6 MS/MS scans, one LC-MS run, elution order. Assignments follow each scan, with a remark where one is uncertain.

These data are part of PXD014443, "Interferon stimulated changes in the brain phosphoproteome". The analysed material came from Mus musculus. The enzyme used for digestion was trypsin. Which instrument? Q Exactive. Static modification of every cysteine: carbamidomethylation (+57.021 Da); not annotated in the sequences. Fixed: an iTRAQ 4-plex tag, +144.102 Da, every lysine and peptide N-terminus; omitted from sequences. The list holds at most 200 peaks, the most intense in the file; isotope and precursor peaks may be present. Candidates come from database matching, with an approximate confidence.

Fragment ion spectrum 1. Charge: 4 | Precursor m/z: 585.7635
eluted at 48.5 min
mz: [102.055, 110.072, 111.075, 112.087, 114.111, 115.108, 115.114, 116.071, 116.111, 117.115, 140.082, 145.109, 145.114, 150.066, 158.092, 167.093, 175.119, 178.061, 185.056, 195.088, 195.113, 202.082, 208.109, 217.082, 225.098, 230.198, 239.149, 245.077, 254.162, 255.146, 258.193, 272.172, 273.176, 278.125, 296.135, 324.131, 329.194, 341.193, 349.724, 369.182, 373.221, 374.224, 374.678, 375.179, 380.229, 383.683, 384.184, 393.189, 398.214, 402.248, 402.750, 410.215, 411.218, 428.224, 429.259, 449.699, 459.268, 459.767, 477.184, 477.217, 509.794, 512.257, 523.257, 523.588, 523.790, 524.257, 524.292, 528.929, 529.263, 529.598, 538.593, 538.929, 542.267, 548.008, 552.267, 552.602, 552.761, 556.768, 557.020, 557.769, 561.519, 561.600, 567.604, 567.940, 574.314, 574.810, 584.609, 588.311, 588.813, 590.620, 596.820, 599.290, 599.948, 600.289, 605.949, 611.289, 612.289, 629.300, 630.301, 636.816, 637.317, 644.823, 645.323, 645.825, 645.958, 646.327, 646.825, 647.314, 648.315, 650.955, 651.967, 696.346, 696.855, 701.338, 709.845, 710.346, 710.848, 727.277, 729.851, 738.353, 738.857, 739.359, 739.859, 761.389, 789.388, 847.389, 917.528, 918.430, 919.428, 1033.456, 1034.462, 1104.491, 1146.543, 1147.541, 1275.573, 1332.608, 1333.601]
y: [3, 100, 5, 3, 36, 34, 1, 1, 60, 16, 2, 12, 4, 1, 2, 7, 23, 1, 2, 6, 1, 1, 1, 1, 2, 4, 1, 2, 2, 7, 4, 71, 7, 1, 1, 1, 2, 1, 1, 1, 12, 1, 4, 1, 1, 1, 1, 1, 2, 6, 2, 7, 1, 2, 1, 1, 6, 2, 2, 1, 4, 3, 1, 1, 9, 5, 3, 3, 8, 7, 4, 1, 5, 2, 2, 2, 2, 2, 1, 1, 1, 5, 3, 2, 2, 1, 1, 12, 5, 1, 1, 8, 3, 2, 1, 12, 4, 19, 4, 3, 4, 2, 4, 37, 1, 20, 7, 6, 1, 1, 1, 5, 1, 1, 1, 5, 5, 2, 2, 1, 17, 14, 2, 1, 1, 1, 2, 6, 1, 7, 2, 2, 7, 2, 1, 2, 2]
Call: IDASKNEEDEGHSNSS[Phospho]PR
Confidence: probable
Alternatives: none close
Monoisotopic mass: 2339.0270 Da | Protein's organism: Mus musculus | Neutral mass: 2339.025 Da | Residues whose order the peaks leave open: A3-K5, N14-S16
Labelled peaks:
ion	m/z
y1	175.119
y2	272.172
y6	727.277
b1	258.193
b2	373.221
b5++	402.248
b6	917.528
b6++	459.268
b7++	523.790
b8++	588.311
b9++	645.825
b10++	710.346
b11++	738.857
b12+++	538.593
b13+++	567.604
y1-NH3	158.092
y2-H2O	254.162
y2-NH3	255.146
y3-H3PO4	341.193
y4-H3PO4	428.224
y5-H3PO4	542.267
y6-H3PO4	629.300
y7-H3PO4++	383.683
b9-H2O++	636.816
b9-NH3++	637.317
b10-H2O++	701.338
b11-H2O++	729.851
a1	230.198
internal-GH-CO	167.093
internal-GH	195.088
internal-SN	202.082
internal-ED-CO	217.082
internal-HS	225.098
internal-ED	245.077
internal-EGH	324.131
E immonium	102.055
H immonium	110.072
R-NH3 immonium	112.087
whole tag	145.109
reporter ion	114.111
reporter ion	115.108
reporter ion	115.114
reporter ion	116.111
reporter ion	117.115
H immonium isotope	111.075
y2 isotope	273.176
b2 isotope	374.224
y7-H3PO4++ isotope	384.184
b5++ isotope	402.750
b6++ isotope	459.767
b7++ isotope	524.292
b12+++ isotope	538.929
b13+++ isotope	567.940
b8++ isotope	588.813
y6-H3PO4 isotope	630.301
b9++ isotope	646.327
b9++ 2nd isotope	646.825
b10++ isotope	710.848
b11++ isotope	739.359
b11++ 2nd isotope	739.859

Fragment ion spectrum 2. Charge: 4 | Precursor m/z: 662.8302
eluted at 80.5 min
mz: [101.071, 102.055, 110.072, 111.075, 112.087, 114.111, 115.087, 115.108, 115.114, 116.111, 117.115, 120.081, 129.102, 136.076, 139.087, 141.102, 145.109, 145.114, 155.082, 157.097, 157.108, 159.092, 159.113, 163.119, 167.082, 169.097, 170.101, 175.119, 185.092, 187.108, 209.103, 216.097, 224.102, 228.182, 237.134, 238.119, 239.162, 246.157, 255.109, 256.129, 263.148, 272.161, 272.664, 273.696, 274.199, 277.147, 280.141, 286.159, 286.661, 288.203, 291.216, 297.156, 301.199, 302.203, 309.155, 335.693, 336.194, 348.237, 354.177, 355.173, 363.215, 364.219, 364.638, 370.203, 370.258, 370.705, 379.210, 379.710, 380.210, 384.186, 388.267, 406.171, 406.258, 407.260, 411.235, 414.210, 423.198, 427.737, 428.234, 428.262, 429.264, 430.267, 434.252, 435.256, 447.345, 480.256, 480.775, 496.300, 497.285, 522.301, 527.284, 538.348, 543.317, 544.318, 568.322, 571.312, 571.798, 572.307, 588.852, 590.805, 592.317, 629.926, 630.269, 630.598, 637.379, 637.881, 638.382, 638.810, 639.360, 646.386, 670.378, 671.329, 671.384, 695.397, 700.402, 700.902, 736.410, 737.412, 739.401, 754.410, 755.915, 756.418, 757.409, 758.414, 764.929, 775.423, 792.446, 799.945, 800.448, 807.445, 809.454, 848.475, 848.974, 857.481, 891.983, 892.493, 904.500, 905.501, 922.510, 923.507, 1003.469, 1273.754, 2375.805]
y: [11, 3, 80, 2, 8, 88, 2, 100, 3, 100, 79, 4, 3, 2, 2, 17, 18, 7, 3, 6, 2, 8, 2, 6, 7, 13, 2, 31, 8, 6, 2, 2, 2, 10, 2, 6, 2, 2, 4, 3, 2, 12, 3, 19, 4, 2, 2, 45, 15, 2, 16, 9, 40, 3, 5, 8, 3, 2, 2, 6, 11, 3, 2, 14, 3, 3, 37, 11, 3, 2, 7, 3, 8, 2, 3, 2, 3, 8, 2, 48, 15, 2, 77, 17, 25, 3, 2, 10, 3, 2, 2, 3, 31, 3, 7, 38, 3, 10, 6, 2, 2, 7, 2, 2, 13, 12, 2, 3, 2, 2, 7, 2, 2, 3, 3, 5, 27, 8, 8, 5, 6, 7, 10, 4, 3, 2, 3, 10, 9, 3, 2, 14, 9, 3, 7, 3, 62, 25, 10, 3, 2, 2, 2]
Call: FAAHVSPAQGS[Phospho]PKPAPAAS[Phospho]PGVR
Confidence: secure
Alternatives: none close
Monoisotopic mass: 2647.2917 Da | Protein's organism: Mus musculus | Neutral mass: 2647.292 Da | Residues whose order the peaks leave open: F1-A2, A8-Q9, G10-S19, P20-V22
Labelled peaks:
ion	m/z
y1	175.119
y4	428.262
b2	363.215
b3	434.252
b4	571.312
b4++	286.159
b5	670.378
b5++	335.693
b6	757.409
b6++	379.210
b7++	427.737
b9++	527.284
y1-H2O	157.108
y4-NH3	411.235
y5-H3PO4	497.285
y6-H3PO4	568.322
y7-H3PO4	639.360
y8-H3PO4	736.410
y9-H3PO4	807.445
y10-H3PO4	904.500
y11-H3PO4++	588.852
y12-H3PO4	1273.754
y12-H3PO4++	637.379
b6-H2O	739.401
b6-H2O++	370.203
a3	406.258
a4	543.317
internal-GV-CO	129.102
internal-PA-CO	141.102
internal-PG	155.082
internal-GV	157.097
internal-VS-CO	159.113
internal-SP-H2O	167.082
internal-PA	169.097
internal-SP	185.092
internal-VS	187.108
internal-AH	209.103
internal-HV	237.134
internal-SPA-H2O	238.119
internal-SPA	256.129
internal-AAH	280.141
internal-PAQ	297.156
internal-PAQG	354.177
internal-PK	370.258
internal-SPAQ	384.186
internal-PKPA	538.348
Q immonium	101.071
H immonium	110.072
R-NH3 immonium	112.087
F immonium	120.081
whole tag	145.109
reporter ion	114.111
reporter ion	115.108
reporter ion	115.114
reporter ion	116.111
reporter ion	117.115
H immonium isotope	111.075
internal-PA isotope	170.101
b4++ isotope	286.661
b5++ isotope	336.194
b2 isotope	364.219
b6-H2O++ isotope	370.705
b6++ isotope	379.710
b6++ 2nd isotope	380.210
a3 isotope	407.260
y4 isotope	429.264
y4 2nd isotope	430.267
b3 isotope	435.256
a4 isotope	544.318
y12-H3PO4++ isotope	637.881
y12-H3PO4++ 2nd isotope	638.382
b5 isotope	671.384
y8-H3PO4 isotope	737.412
b6 isotope	758.414
y10-H3PO4 isotope	905.501

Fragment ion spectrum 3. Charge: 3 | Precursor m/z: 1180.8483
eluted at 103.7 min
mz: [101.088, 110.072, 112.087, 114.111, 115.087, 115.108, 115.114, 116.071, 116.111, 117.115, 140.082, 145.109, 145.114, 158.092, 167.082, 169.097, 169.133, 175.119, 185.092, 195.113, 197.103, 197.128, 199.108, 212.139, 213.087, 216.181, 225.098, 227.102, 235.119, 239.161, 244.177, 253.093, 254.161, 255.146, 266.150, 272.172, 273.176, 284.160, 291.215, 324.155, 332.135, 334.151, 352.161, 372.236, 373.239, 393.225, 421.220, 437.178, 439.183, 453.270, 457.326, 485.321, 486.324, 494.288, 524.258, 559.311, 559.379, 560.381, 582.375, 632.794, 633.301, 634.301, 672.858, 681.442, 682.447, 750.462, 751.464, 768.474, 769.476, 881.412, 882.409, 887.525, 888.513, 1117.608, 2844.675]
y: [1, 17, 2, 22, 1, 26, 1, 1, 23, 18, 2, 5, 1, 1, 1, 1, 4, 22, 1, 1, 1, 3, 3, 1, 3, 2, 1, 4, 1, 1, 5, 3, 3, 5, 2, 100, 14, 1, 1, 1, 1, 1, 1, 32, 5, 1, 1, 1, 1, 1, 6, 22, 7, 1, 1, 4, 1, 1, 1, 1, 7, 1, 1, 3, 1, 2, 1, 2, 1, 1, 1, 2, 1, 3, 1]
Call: VQIPVSHPDPEPVSDNEDDS[Phospho]YDEEVHDPR
Confidence: uncertain
Alternatives: VQIPVSHPDPEPVS[Phospho]DNEDDSYDEEVHDPR (outside chance); VQIPVSHPDPEPVSDNEDDSY[Phospho]DEEVHDPR (outside chance)
Too few site-determining ions to place the modification firmly.
Protein's organism: Mus musculus | Neutral mass: 3539.523 Da
Labelled peaks (top candidate):
ion	m/z
y1	175.119
y2	272.172
y4	524.258
y7	881.412
b1	244.177
b2	372.236
b3	485.321
b4	582.375
b5	681.442
b6	768.474
b7++	453.270
b9	1117.608
b9++	559.311
y1-NH3	158.092
y2-H2O	254.161
y2-NH3	255.146
b6-H2O	750.462
b7-H2O	887.525
b7-NH3	888.513
a1	216.181
a3	457.326
internal-PV-CO	169.133
internal-PD-CO	185.092
internal-SH-CO	197.103
internal-PV	197.128
internal-PE-CO	199.108
internal-PD	213.087
internal-SH	225.098
internal-PE	227.102
internal-HP	235.119
internal-HD	253.093
internal-PVS-H2O	266.150
internal-PVS	284.160
internal-PEP	324.155
internal-VHD	352.161
internal-PVSH	421.220
internal-SHPD	437.178
internal-PDPE	439.183
internal-PVSHPD	633.301
H immonium	110.072
R-NH3 immonium	112.087
whole tag	145.109
reporter ion	114.111
reporter ion	115.108
reporter ion	115.114
reporter ion	116.111
reporter ion	117.115
y2 isotope	273.176
b2 isotope	373.239
b3 isotope	486.324
internal-PVSHPD isotope	634.301
b5 isotope	682.447
b6-H2O isotope	751.464
b6 isotope	769.476
y7 isotope	882.409

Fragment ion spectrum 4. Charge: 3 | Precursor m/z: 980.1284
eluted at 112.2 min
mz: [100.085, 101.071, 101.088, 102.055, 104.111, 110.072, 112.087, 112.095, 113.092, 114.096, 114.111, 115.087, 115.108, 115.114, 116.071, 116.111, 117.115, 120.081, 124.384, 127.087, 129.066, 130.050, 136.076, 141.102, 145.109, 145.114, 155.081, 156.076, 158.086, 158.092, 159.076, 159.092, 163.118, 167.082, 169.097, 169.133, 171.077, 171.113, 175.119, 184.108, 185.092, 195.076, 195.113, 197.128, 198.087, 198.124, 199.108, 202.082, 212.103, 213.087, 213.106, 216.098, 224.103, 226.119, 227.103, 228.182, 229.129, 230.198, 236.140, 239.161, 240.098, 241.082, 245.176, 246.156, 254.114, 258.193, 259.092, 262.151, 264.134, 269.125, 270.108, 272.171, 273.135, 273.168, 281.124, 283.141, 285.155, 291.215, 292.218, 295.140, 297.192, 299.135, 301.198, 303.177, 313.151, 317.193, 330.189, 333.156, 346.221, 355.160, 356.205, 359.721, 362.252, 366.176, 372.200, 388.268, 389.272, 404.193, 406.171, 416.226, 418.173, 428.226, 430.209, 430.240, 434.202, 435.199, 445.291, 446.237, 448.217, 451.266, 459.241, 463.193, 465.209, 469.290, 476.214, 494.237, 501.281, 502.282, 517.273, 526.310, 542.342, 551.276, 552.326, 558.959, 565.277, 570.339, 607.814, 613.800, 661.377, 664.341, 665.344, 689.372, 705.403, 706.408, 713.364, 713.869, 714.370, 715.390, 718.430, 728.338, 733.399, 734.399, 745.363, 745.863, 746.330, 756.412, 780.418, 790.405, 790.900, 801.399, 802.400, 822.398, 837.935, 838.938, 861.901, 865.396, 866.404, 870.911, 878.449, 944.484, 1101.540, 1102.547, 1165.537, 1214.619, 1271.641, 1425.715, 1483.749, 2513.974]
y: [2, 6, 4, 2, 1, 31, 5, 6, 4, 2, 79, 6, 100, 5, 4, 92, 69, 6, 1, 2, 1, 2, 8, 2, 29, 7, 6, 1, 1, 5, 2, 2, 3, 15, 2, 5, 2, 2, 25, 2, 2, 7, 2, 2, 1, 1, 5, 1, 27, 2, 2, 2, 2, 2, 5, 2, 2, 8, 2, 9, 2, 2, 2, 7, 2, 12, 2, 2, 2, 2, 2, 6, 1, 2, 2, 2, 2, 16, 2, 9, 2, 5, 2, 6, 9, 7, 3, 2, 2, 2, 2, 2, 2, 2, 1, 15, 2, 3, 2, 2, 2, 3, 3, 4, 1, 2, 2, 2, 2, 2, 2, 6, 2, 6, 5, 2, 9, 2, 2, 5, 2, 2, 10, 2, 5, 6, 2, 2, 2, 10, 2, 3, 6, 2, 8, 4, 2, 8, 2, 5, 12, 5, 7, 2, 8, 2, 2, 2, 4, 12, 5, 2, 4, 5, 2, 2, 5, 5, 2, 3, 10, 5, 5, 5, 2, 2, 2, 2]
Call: LPNTYPNS[Phospho]PSPGPGGLGGSVHYATM[Oxidation]AR
Confidence: favoured
Alternatives: LPNTYPNSPS[Phospho]PGPGGLGGSVHYATM[Oxidation]AR (outside chance)
Too few site-determining ions to place the modification firmly.
Protein's organism: Mus musculus | Neutral mass: 2937.363 Da
Labelled peaks (top candidate):
ion	m/z
y1	175.119
y2	246.156
y4	494.237
y5	565.277
y5++	283.141
y6	728.338
y7	865.396
y11	1165.537
y15++	745.363
y17++	822.398
b1	258.193
b3	469.290
b4	570.339
b5	733.399
b7	944.484
y1-NH3	158.092
y2-NH3	229.129
y4-CH4SO	430.240
y5-CH4SO	501.281
y6-CH4SO	664.341
y7-CH4SO	801.399
y11-CH4SO	1101.540
y12-CH4SO	1214.619
y13-CH4SO	1271.641
y15-CH4SO	1425.715
y15-CH4SO++	713.364
y17-CH4SO++	790.405
b4-H2O	552.326
b5-H2O	715.390
a1	230.198
a4	542.342
a5	705.403
internal-GGS	202.082
internal-GPG	212.103
internal-GPGG	269.125
internal-GGLG	285.155
internal-PNT-H2O	295.140
internal-PNT	313.151
internal-PGPGG	366.176
internal-PNTY	476.214
H immonium	110.072
R-NH3 immonium	112.087
Y immonium	136.076
whole tag	145.109
reporter ion	114.111
reporter ion	115.108
reporter ion	115.114
reporter ion	116.111
reporter ion	117.115
internal-GPG isotope	213.106
y5-CH4SO isotope	502.282
y6-CH4SO isotope	665.344
a5 isotope	706.408
y15-CH4SO++ isotope	713.869
y15-CH4SO++ 2nd isotope	714.370
b5 isotope	734.399
y15++ isotope	745.863
y7-CH4SO isotope	802.400
y11-CH4SO isotope	1102.547

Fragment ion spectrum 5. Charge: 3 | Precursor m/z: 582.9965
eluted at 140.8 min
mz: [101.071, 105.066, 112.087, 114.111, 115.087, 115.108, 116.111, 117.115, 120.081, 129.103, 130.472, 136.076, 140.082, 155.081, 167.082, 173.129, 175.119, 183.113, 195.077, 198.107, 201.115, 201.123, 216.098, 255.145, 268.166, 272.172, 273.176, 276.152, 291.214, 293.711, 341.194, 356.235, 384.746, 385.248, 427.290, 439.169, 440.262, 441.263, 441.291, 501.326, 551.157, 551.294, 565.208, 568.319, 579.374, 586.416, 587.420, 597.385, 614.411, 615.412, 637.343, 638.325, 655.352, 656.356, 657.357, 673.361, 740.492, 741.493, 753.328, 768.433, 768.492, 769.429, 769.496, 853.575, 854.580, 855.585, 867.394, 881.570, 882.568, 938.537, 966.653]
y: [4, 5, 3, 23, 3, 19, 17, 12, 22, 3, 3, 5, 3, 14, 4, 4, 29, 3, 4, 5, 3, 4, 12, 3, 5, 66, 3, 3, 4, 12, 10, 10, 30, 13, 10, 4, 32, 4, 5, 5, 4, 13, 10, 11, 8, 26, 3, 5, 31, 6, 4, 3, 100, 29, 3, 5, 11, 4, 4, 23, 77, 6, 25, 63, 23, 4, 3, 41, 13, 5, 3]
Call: RLSLPGLLSQVS[Phospho]PR
Confidence: secure
Alternatives: none close
Monoisotopic mass: 1745.9675 Da | Protein's organism: Mus musculus | Neutral mass: 1745.968 Da | Residues whose order the peaks leave open: R1-S3, S9-V11
Labelled peaks:
ion	m/z
y1	175.119
y2	272.172
y3	439.169
y6	753.328
b3	501.326
b4	614.411
b5++	356.235
b6	768.492
b6++	384.746
b7	881.570
b7++	441.291
y2-NH3	255.145
y3-H3PO4	341.194
y4-H3PO4	440.262
y5-H3PO4	568.319
y6-H3PO4	655.352
y7-H3PO4	768.433
y9-H3PO4	938.537
b4-NH3	597.385
a4	586.416
a6	740.492
a7	853.575
internal-PG	155.081
internal-LS-CO	173.129
internal-LS-H2O	183.113
internal-LS	201.123
internal-SQ	216.098
internal-LPG	268.166
Q immonium	101.071
R-NH3 immonium	112.087
reporter ion	114.111
reporter ion	115.108
reporter ion	116.111
reporter ion	117.115
y2 isotope	273.176
b6++ isotope	385.248
y4-H3PO4 isotope	441.263
a4 isotope	587.420
b4 isotope	615.412
y6-H3PO4 isotope	656.356
y6-H3PO4 2nd isotope	657.357
a6 isotope	741.493
b6 isotope	769.496
a7 isotope	854.580
a7 2nd isotope	855.585
b7 isotope	882.568

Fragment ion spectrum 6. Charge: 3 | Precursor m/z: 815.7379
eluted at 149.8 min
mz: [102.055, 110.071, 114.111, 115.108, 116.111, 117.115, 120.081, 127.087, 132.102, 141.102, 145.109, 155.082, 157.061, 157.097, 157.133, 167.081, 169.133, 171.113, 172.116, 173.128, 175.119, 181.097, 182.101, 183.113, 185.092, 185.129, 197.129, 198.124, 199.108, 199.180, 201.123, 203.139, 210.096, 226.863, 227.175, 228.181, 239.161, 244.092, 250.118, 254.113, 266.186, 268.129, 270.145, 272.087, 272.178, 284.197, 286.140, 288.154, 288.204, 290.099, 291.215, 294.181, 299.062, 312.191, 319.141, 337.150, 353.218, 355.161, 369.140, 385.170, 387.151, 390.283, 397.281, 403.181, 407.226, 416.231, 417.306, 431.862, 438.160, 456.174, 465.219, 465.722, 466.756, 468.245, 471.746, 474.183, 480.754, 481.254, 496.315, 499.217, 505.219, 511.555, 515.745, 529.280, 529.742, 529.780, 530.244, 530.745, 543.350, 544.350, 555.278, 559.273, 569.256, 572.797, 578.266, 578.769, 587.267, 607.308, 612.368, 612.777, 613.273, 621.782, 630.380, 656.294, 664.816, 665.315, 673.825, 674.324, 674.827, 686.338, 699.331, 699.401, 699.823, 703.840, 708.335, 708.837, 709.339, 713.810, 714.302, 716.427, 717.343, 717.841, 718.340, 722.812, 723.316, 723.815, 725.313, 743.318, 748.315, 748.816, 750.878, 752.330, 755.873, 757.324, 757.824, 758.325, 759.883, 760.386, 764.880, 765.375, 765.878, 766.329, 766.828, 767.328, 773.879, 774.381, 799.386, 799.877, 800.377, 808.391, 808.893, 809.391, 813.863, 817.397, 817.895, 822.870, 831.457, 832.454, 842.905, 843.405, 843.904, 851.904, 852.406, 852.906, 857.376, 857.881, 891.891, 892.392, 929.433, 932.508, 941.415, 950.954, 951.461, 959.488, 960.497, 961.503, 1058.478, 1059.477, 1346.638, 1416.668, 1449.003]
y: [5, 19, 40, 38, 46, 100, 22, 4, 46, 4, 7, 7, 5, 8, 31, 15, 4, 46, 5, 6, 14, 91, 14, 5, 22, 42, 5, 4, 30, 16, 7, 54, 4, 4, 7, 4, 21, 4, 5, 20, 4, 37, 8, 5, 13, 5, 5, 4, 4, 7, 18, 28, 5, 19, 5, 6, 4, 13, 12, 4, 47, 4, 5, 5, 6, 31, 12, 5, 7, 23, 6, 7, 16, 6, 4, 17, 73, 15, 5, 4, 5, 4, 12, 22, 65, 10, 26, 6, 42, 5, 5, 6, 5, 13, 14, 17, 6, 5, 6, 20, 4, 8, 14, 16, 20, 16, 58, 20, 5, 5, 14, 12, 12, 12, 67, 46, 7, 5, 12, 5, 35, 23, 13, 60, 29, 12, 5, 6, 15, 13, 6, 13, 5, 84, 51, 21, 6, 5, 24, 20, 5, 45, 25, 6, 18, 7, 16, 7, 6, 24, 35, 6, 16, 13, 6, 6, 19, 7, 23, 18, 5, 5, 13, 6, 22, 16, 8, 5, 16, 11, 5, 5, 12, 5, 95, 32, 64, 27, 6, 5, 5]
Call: KGS[Phospho]SSNEPSSDSLSSPTLLAL
Confidence: probable
Alternatives: KGSS[Phospho]SNEPSSDSLSSPTLLAL (outside chance)
Too few site-determining ions to place the modification firmly.
Monoisotopic mass: 2444.1927 Da | Protein's organism: Mus musculus | Neutral mass: 2444.192 Da | Residues whose order the peaks leave open: G2-N6, S10-D11, S14-L19
Labelled peaks (top candidate):
ion	m/z
y1	132.102
y2	203.139
b1	417.306
b6	929.433
b6++	465.219
b7	1058.478
b7++	529.742
b8++	578.266
b9++	621.782
b11++	722.812
b12++	766.329
b13++	822.870
y2-H2O	185.129
b3-H3PO4	543.350
b3-H3PO4++	272.178
b4-H3PO4	630.380
b6-H3PO4	831.457
b6-H3PO4++	416.231
b7-H3PO4	960.497
b7-H3PO4++	480.754
b8-H3PO4++	529.280
b8-H2O++	569.256
b9-H3PO4++	572.797
b9-H2O++	612.777
b10-H2O++	656.294
b11-H3PO4	1346.638
b11-H3PO4++	673.825
b11-H2O++	713.810
b11-NH3++	714.302
b12-H3PO4++	717.343
b12-H2O++	757.324
b13-H3PO4++	773.879
b13-H2O++	813.863
b14-H3PO4++	817.397
b14-H2O++	857.376
internal-PS-CO	157.097
internal-PS-H2O	167.081
internal-PT-CO	171.113
internal-SL-CO	173.128
internal-PT-H2O	181.097
internal-SL-H2O	183.113
internal-PS	185.092
internal-PT	199.108
internal-LL-CO	199.180
internal-SL	201.123
internal-LL	227.175
internal-NE	244.092
internal-SPT-H2O	268.129
internal-SLS-H2O	270.145
internal-SSD-H2O	272.087
internal-SPT	286.140
internal-SLS	288.154
internal-SSD	290.099
internal-PTL-H2O	294.181
internal-PTL	312.191
internal-PSSD	387.151
internal-SDSL	403.181
internal-PSSDS	474.183
internal-PTLLA	496.315
internal-PSSDSL	587.267
E immonium	102.055
whole tag	145.109
reporter ion	114.111
reporter ion	115.108
reporter ion	116.111
reporter ion	117.115
internal-PT-CO isotope	172.116
internal-PT-H2O isotope	182.101
b6++ isotope	465.722
b7-H3PO4++ isotope	481.254
b8-H3PO4++ isotope	529.780
b7++ isotope	530.244
b7++ 2nd isotope	530.745
b3-H3PO4 isotope	544.350
b8++ isotope	578.769
b9-H2O++ isotope	613.273
b11-H3PO4++ isotope	674.324
b11-H3PO4++ 2nd isotope	674.827
b12-H3PO4++ isotope	717.841
b12-H3PO4++ 2nd isotope	718.340
b11++ isotope	723.316
b11++ 2nd isotope	723.815
b12-H2O++ isotope	757.824
b12-H2O++ 2nd isotope	758.325
b12++ isotope	766.828
b12++ 2nd isotope	767.328
b13-H3PO4++ isotope	774.381
b14-H3PO4++ isotope	817.895
b6-H3PO4 isotope	832.454
b14-H2O++ isotope	857.881
b7-H3PO4 isotope	961.503
b7 isotope	1059.477